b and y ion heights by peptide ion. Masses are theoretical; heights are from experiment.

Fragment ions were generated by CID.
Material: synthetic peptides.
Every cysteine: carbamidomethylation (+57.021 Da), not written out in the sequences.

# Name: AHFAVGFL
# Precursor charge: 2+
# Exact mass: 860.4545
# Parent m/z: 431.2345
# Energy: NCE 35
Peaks
132.102   0.150 [y1]
209.103   0.020 [b2]
279.170   0.080 [y2]
336.192   0.150 [y3]
356.172   0.030 [b3]
365.687   0.500 [b7²⁺]
395.716   0.020 [y7²⁺]
506.297   0.010 [y5]
526.277   0.240 [b5]
583.299   0.080 [b6]
653.366   0.020 [y6]
730.367   1.000 [b7]
$$$$

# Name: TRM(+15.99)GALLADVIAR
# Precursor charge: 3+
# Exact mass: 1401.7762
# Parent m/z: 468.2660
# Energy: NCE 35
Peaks
175.119   0.040 [y1]
229.658   0.030 [y4²⁺]
231.610   0.010 [b4²⁺]
246.156   0.150 [y2]
258.156   0.020 [b2]
267.129   0.050 [b5²⁺]
287.171   0.030 [y5²⁺]
322.690   0.170 [y6²⁺]
323.671   0.090 [b6²⁺]
359.240   0.560 [y3]
379.232   0.170 [y7²⁺]
380.213   0.800 [b7²⁺]
405.191   0.050 [b3]
415.731   1.000 [b8²⁺]
435.774   0.100 [y8²⁺]
458.309   0.470 [y4]
462.213   0.160 [b4]
473.245   0.030 [b9²⁺]
499.803   0.020 [y10²⁺]
522.779   0.440 [b10²⁺]
533.250   0.080 [b5]
573.336   0.670 [y5]
579.321   0.460 [b11²⁺]
614.840   0.130 [b12²⁺]
644.373   0.650 [y6]
646.334   0.230 [b6]
651.372   0.020 [y12²⁺]
757.457   0.060 [y7]
759.418   0.110 [b7]
830.455   0.010 [b8]
870.541   0.010 [y8]
945.482   0.020 [b9]
$$$$

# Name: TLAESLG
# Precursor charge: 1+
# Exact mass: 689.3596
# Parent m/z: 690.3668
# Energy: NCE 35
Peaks
286.176   0.030 [b3]
405.198   0.040 [y4]
415.219   0.120 [b4]
476.235   0.090 [y5]
502.251   0.120 [b5]
615.335   1.000 [b6]
$$$$

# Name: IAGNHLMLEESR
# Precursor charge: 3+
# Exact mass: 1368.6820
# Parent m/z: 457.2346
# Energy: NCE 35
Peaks
185.128   0.130 [b2]
260.622   0.010 [y4²⁺]
262.151   0.090 [y2]
303.672   0.030 [b6²⁺]
317.164   0.040 [y5²⁺]
369.192   0.040 [b7²⁺]
391.194   0.070 [y3]
425.734   0.030 [b8²⁺]
439.226   0.050 [y7²⁺]
490.255   0.030 [b9²⁺]
493.252   0.040 [b5]
507.755   0.040 [y8²⁺]
520.236   0.130 [y4]
554.776   0.020 [b10²⁺]
564.777   0.010 [y9²⁺]
593.288   1.000 [y10²⁺]
606.336   0.020 [b6]
628.806   0.760 [y11²⁺]
633.320   0.120 [y5]
737.376   0.060 [b7]
764.361   0.080 [y6]
850.460   0.010 [b8]
$$$$

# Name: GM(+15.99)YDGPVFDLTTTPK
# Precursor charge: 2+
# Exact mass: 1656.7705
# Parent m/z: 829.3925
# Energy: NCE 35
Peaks
244.166   0.070 [y2]
345.213   0.110 [y3]
368.127   0.090 [b3]
446.261   0.070 [y4]
483.154   0.190 [b4]
540.176   0.110 [b5]
547.309   0.220 [y5]
559.808   0.030 [y10²⁺]
588.319   0.070 [y11²⁺]
637.229   0.030 [b6]
660.393   0.140 [y6]
727.364   0.890 [y13²⁺]
736.297   0.340 [b7]
775.420   0.440 [y7]
800.882   0.060 [y14²⁺]
883.365   0.160 [b8]
922.488   0.940 [y8]
998.392   0.080 [b9]
1021.556   0.040 [y9]
1111.476   0.120 [b10]
1118.609   0.730 [y10]
1175.631   1.000 [y11]
1212.524   0.070 [b11]
1290.658   0.480 [y12]
1313.572   0.090 [b12]
1414.620   0.190 [b13]
1453.721   0.370 [y13]
$$$$

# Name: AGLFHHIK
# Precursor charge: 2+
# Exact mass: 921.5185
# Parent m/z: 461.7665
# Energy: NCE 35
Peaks
147.113   0.250 [y1]
242.150   0.300 [b3]
260.197   0.290 [y2]
263.642   0.030 [b5²⁺]
267.661   0.030 [y4²⁺]
332.172   0.070 [b6²⁺]
341.195   0.380 [y5²⁺]
389.218   0.300 [b4]
397.256   0.990 [y3]
426.248   0.800 [y7²⁺]
526.277   0.360 [b5]
534.315   0.700 [y4]
663.336   0.540 [b6]
681.383   0.730 [y5]
776.420   1.000 [b7]
794.467   0.260 [y6]
851.489   0.020 [y7]
$$$$

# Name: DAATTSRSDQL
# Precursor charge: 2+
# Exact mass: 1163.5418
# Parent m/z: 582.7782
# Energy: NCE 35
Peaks
187.071   0.060 [b2]
258.108   0.090 [b3]
260.160   0.060 [y2]
359.156   0.150 [b4]
375.187   0.050 [y3]
453.202   0.040 [b9²⁺]
454.228   0.060 [y8²⁺]
460.204   0.040 [b5]
462.219   0.160 [y4]
489.746   0.160 [y9²⁺]
517.231   1.000 [b10²⁺]
525.265   0.030 [y10²⁺]
547.236   0.060 [b6]
618.321   0.070 [y5]
703.337   0.170 [b7]
705.353   0.200 [y6]
790.369   0.110 [b8]
806.400   0.290 [y7]
905.396   0.180 [b9]
907.448   0.250 [y8]
978.485   0.060 [y9]
1033.454   0.080 [b10]
$$$$

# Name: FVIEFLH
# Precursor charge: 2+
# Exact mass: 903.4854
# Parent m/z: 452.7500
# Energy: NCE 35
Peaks
247.144   0.390 [b2]
329.682   0.050 [y5²⁺]
360.228   0.050 [b3]
416.229   0.050 [y3]
489.271   0.020 [b4]
545.272   0.150 [y4]
658.356   1.000 [y5]
757.424   0.020 [y6]
$$$$

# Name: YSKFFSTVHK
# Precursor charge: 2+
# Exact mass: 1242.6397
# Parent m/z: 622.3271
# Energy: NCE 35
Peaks
284.172   0.125 [y2]
379.198   0.156 [b3]
380.687   0.031 [b6²⁺]
383.240   0.062 [y3]
431.211   0.031 [b7²⁺]
484.288   0.125 [y4]
497.279   0.750 [y8²⁺]
526.266   0.469 [b4]
540.795   0.312 [y9²⁺]
549.274   0.281 [b9²⁺]
571.320   0.312 [y5]
673.334   0.188 [b5]
718.388   0.594 [y6]
760.366   0.094 [b6]
865.457   1.000 [y7]
960.483   0.219 [b8]
993.552   0.125 [y8]
1097.542   0.281 [b9]
$$$$

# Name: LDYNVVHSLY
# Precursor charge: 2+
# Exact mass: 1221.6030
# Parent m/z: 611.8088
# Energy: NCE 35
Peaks
182.081   0.208 [y1]
229.118   0.078 [b2]
295.165   0.026 [y2]
382.197   0.026 [y3]
392.182   0.039 [b3]
464.730   0.091 [b8²⁺]
497.753   0.312 [y8²⁺]
506.225   0.078 [b4]
519.256   0.247 [y4]
521.272   0.442 [b9²⁺]
555.267   0.026 [y9²⁺]
605.293   0.052 [b5]
618.325   0.130 [y5]
704.361   0.091 [b6]
717.393   0.091 [y6]
831.436   0.117 [y7]
841.420   0.078 [b7]
928.452   0.104 [b8]
994.499   0.195 [y8]
1041.536   1.000 [b9]
1109.526   0.039 [y9]
$$$$

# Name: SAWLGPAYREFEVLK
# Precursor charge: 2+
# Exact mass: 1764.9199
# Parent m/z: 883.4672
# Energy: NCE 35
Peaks
260.197   0.090 [y2]
345.156   0.220 [b3]
359.265   0.120 [y3]
458.240   0.100 [b4]
488.308   0.060 [y4]
501.761   0.020 [b9²⁺]
515.261   0.070 [b5]
566.283   0.030 [b10²⁺]
626.340   0.180 [y10²⁺]
635.376   0.100 [y5]
639.817   0.010 [b11²⁺]
654.851   0.320 [y11²⁺]
683.351   0.030 [b7]
704.338   0.170 [b12²⁺]
711.393   0.350 [y12²⁺]
753.872   0.190 [b13²⁺]
764.419   0.060 [y6]
804.433   0.610 [y13²⁺]
810.414   0.080 [b14²⁺]
839.951   0.070 [y14²⁺]
846.414   0.040 [b8]
920.520   0.090 [y7]
1002.516   0.080 [b9]
1083.583   0.120 [y8]
1131.558   0.180 [b10]
1154.620   0.040 [y9]
1251.673   0.570 [y10]
1278.627   0.120 [b11]
1308.695   1.000 [y11]
1407.669   0.590 [b12]
1421.779   0.160 [y12]
1506.738   0.820 [b13]
1607.858   0.010 [y13]
1619.822   0.540 [b14]
$$$$